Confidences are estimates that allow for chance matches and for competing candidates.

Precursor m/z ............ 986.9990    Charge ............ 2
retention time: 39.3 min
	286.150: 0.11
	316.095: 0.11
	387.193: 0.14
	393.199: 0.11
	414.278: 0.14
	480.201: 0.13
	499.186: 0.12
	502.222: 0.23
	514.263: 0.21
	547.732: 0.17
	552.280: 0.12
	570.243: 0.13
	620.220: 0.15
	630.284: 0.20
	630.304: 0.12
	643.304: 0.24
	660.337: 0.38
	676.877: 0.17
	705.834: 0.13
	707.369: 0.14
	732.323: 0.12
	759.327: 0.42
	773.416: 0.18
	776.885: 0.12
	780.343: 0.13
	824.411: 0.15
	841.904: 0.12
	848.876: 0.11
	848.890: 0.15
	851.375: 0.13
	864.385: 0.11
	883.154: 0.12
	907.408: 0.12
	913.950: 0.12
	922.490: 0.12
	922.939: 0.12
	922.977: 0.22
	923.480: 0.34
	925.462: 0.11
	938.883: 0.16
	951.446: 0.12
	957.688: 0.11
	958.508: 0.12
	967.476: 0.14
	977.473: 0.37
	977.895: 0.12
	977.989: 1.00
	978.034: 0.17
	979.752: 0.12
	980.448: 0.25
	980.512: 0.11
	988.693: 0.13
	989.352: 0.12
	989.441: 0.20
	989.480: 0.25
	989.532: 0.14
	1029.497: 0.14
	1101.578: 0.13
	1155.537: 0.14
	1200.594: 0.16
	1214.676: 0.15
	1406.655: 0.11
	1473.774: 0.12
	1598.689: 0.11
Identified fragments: 660.337 (y5), 773.416 (y6 +I), 1101.578 (y9 +LTN), 1214.676 (y10 +L), 922.490 (y15²⁺), 286.150 (b2 +ER), 502.222 (b4 +SE), 630.284 (b5 +Q), 759.327 (b6 +E), 1200.594 (b10), 913.950 (b15²⁺), 387.193 (y3-NH3), 514.263 (y4-H2O), 643.304 (y5-NH3), 967.476 (b8-H2O), 776.885 (b13-NH3²⁺), 977.989 (precursor-H2O²⁺)
Putative IDs: {"ERSEQELLTNIQQQEK": 0.99}
PTMs: none | Precursor mass error: -1.4 ppm | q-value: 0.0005 | Residues the ladder does not order: S3-E4, L8-N10, Q12-E15

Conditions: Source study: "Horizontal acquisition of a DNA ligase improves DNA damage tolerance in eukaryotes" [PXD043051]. Sample species: Adineta vaga. Digestion enzyme: trypsin. The measurements were made on timsTOF Pro.